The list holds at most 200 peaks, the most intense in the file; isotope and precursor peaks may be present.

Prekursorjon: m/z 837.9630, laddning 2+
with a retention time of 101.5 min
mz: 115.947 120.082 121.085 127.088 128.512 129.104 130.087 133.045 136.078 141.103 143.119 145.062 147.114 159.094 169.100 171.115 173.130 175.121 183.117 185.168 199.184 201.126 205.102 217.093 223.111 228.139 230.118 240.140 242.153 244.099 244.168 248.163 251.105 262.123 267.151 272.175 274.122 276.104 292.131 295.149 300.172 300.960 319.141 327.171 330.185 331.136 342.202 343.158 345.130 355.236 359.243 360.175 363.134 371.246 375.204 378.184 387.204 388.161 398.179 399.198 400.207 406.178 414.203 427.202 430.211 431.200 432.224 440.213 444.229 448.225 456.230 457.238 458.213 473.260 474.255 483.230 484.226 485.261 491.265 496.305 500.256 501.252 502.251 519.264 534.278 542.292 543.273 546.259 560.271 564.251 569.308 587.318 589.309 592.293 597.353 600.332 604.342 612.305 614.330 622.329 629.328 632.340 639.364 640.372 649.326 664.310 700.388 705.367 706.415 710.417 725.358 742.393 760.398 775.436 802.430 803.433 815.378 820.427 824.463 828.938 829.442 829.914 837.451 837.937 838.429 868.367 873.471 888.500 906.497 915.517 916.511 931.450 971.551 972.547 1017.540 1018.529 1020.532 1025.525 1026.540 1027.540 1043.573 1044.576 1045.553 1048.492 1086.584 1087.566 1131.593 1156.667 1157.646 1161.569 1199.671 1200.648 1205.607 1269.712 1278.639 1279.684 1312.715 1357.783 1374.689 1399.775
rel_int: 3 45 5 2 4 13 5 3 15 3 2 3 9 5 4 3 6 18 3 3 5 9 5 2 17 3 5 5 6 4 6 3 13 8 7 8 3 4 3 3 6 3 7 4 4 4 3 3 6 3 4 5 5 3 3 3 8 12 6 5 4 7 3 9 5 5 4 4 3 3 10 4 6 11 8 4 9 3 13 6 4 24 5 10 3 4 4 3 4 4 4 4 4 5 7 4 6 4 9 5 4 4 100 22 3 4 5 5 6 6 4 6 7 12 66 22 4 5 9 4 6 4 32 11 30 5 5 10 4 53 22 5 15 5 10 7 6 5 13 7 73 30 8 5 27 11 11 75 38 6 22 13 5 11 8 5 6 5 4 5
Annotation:
m/z 175.12: y1
m/z 371.25: y3
m/z 639.36: y7
m/z 802.43: y8
m/z 915.52: y9
m/z 1043.57: y10
m/z 1156.67: y11
m/z 1269.71: y12
m/z 262.12: b3
m/z 319.14: b4
m/z 406.18: b5
m/z 519.26: b6
m/z 632.34: b7
m/z 760.40: b8
m/z 873.47: b9
m/z 622.33: y7-17
m/z 1026.54: y10-17
m/z 388.16: b5-18
m/z 501.25: b6-18
m/z 614.33: b7-18
m/z 742.39: b8-18
m/z 1018.53: b10-18
m/z 491.27: a6
m/z 828.94: prec-18^2
m/z 829.44: prec-17^2
m/z 145.06: int. GS
m/z 173.13: int. SI-28
m/z 201.13: int. SI
m/z 242.15: int. IQ
m/z 274.12: int. FGS-18
m/z 292.13: int. FGS
m/z 355.24: int. IIQ
m/z 120.08: imm. F
m/z 136.08: imm. Y
m/z 121.09: imm. F iso1
m/z 502.25: b6-18 iso1
m/z 640.37: y7 iso1
m/z 803.43: y8 iso1
m/z 1027.54: y10-17 iso1
m/z 1044.58: y10 iso1
Proposed sequence: GGFGSIIQLYPGGGPVR (99%)
Chemical formula: C77H119N21O21
Calculated mass: 1673.8889 Da
Intensity explained: 48%
Bond coverage: 10 of 16
Precursor neutral mass: 1673.911 Da
Specificity: one end was not made by the enzyme

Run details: The biological material was derived from Homo sapiens. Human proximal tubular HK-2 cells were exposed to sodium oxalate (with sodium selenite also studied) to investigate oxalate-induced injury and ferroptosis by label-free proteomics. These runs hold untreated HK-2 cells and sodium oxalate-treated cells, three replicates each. Digestion of the proteins employed trypsin. Recorded with HCD fragmentation (instrument: Q Exactive).